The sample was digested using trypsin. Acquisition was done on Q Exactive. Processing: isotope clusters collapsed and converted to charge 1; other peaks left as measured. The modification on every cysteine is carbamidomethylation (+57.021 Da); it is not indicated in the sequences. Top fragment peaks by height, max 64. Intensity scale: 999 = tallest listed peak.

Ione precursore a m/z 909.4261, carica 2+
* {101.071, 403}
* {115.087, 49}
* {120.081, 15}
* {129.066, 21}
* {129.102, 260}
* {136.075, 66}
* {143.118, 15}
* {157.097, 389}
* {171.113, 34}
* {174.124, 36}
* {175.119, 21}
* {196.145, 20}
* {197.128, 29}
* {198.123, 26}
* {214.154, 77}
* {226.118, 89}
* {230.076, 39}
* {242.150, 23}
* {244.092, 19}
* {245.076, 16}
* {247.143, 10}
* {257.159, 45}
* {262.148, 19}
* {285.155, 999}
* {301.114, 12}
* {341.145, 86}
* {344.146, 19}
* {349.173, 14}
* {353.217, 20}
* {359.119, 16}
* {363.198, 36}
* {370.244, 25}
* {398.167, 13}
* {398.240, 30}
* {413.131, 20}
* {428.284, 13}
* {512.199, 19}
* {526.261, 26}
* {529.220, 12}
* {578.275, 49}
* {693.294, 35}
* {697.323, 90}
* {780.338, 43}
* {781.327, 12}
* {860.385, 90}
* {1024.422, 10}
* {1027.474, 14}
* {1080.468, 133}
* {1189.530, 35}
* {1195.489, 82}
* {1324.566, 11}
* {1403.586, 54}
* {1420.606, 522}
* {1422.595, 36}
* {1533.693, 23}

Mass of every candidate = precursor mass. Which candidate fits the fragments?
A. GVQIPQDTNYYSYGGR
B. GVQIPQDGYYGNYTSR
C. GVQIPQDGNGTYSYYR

GVQIPQDGYYGNYTSR, option B.

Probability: 99%
Fragment assignments: immonium Q at 101.07 | a(2) at 129.10 | immonium Y at 136.08 | b(2) at 157.10 | y(1) at 175.12 | int PQ-CO at 198.12 | int QI-CO at 214.15 | int PQ at 226.12 | int QI at 242.15 | int QD at 244.09 | a(3) at 257.16 | y(2) at 262.15 | b(3) at 285.16 | int QDG at 301.11 | int PQD at 341.15 | y(3) at 363.20 | a(4) at 370.24 | int PQDG at 398.17 | b(4) at 398.24 | y(4) at 526.26 | y(6) at 697.32 | y(7) at 860.39 | y(9) at 1080.47 | y(10) at 1195.49 | y(12)-NH3 at 1403.59 | y(12) at 1420.61 | y(13) at 1533.69